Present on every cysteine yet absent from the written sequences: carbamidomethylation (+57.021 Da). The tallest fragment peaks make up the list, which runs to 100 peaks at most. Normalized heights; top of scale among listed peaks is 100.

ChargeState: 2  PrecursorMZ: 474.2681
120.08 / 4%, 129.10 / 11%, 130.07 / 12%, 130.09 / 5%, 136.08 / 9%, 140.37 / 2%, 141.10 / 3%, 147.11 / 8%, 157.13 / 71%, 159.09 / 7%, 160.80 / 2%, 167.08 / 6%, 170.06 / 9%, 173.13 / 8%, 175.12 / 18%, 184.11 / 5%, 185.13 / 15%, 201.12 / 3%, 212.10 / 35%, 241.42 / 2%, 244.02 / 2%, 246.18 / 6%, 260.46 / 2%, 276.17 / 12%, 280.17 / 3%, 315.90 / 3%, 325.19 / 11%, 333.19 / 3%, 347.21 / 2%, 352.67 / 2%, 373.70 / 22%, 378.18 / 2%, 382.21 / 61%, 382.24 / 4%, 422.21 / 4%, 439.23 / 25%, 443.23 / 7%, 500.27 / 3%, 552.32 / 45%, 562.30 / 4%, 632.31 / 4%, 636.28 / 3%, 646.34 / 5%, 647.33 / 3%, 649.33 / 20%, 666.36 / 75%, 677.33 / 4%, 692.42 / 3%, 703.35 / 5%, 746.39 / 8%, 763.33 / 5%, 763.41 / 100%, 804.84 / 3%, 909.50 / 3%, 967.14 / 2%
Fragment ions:
175.12 y1 +R
276.17 y2 +T
439.23 y3 +Y
552.32 y4 +L
666.36 y5 +N
763.41 y6 +P
382.21 y6^2
185.13 b2 +AL
422.21 y3-17
649.33 y5-17
746.39 y6-17
373.70 y6-17^2
157.13 a2
184.11 internal PN-28
212.10 internal PN
325.19 internal LPN
136.08 immonium Y
Proposed sequence: ALPNLYTR (0.99)
Modified residues: none
Chemical formula: C43H70N12O12
Explained intensity: 77%
Bond coverage: 6 of 7
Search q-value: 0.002
From protein: Zinc transporter 7 (LOC113492481, A0A7E5VBS0)
Position in protein: 278-285
Organism: Trichoplusia ni
Residues the ladder does not order: A1-L2

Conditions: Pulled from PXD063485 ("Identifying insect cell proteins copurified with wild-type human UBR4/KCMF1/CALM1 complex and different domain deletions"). Sample: Trichoplusia ni. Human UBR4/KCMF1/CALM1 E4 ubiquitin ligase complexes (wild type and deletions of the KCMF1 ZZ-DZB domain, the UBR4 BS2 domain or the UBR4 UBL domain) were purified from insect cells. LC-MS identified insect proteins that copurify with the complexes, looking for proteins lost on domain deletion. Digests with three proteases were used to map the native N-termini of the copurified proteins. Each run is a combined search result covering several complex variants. The sample: strain: High Five cells; material: purified recombinant human UBR4/KCMF1/CALM1 complex with copurified insect proteins; extract: HisTrap affinity and size-exclusion purification. Digestion enzyme: trypsin. The spectra come from Orbitrap Exploris 480, and fragmentation was by HCD.